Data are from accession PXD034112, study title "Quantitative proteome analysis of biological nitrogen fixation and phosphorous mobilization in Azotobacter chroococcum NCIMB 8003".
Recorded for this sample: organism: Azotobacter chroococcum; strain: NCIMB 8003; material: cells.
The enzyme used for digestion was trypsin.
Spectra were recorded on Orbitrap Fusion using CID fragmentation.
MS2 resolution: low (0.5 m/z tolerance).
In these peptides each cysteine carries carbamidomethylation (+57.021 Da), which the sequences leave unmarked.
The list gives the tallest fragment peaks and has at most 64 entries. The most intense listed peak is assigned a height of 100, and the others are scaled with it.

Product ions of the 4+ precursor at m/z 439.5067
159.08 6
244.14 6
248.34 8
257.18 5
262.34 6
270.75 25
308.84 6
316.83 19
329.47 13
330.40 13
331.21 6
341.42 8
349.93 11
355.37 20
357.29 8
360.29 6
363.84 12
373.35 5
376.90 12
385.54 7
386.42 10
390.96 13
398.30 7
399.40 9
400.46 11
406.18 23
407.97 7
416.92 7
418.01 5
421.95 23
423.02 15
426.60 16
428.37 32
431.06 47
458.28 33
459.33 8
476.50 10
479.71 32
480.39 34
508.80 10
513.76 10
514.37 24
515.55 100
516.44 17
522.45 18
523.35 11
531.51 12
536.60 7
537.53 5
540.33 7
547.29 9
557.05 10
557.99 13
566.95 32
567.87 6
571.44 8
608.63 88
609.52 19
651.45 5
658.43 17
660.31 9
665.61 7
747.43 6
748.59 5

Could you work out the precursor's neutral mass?
The neutral mass is 1753.998 Da, from (m/z − 1.00728) × 4.

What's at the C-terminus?
K = lysine.

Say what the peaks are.
515.55	y9++
608.63	y10++
479.71	y8++
270.75	b5++
406.18	y10+++
363.84	b6++
476.50	y12+++
399.40	b7++
540.33	b5
665.61	y11++
308.84	y5++
159.08	imm W
373.35	y3

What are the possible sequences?
SKLPNWANLDKDLLK (prob. 0.99)

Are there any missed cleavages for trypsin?
No cut occurred after K2 and K11, so the count is 2.

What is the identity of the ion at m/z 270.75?
The ion at m/z 270.75 is b5++, corresponding to the first 5 residues (SKLPN), charge 2+.

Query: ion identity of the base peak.
The signal at m/z 515.55 corresponds to y9++, namely the last 9 residues (ANLDKDLLK), charge 2+.